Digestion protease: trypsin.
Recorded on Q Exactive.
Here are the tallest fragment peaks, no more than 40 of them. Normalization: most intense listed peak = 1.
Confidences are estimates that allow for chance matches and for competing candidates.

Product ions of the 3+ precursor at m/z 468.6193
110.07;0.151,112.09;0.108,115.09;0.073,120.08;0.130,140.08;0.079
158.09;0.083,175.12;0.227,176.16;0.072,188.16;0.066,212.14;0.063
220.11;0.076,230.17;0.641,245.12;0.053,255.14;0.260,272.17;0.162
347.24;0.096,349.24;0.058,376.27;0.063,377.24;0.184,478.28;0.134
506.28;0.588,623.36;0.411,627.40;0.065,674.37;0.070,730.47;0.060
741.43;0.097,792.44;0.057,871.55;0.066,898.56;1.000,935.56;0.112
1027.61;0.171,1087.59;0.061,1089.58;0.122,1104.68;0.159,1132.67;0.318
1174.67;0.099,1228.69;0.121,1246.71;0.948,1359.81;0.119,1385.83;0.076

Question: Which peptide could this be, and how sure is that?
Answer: [TMT6plex]-FEPATK[TMT6plex]PR
Confidence in the match: almost certain, 99%
Competing matches: none in contention

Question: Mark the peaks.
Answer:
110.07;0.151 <n/a>,112.09;0.108 <imm R-NH3>,115.09;0.073 <n/a>,120.08;0.130 <imm F>,140.08;0.079 <n/a>
158.09;0.083 <y1-NH3>,175.12;0.227 <y1>,176.16;0.072 <n/a>,188.16;0.066 <n/a>,212.14;0.063 <n/a>
220.11;0.076 <n/a>,230.17;0.641 <intact tag>,245.12;0.053 <n/a>,255.14;0.260 <y2-NH3>,272.17;0.162 <y2>
347.24;0.096 <n/a>,349.24;0.058 <a1>,376.27;0.063 <n/a>,377.24;0.184 <b1>,478.28;0.134 <a2>
506.28;0.588 <b2>,623.36;0.411 <n/a>,627.40;0.065 <internal PATK[TMT6plex]>,674.37;0.070 <b4>,730.47;0.060 <y4>
741.43;0.097 <n/a>,792.44;0.057 <n/a>,871.55;0.066 <n/a>,898.56;1.000 <y6>,935.56;0.112 <n/a>
1027.61;0.171 <y7>,1087.59;0.061 <n/a>,1089.58;0.122 <n/a>,1104.68;0.159 <a6>,1132.67;0.318 <b6>
1174.67;0.099 <n/a>,1228.69;0.121 <n/a>,1246.71;0.948 <n/a>,1359.81;0.119 <n/a>,1385.83;0.076 <n/a>

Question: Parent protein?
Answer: Tight junction protein ZO-1 (NEMVEDRAFT_v1g242549, A7S398), residues 651 to 658.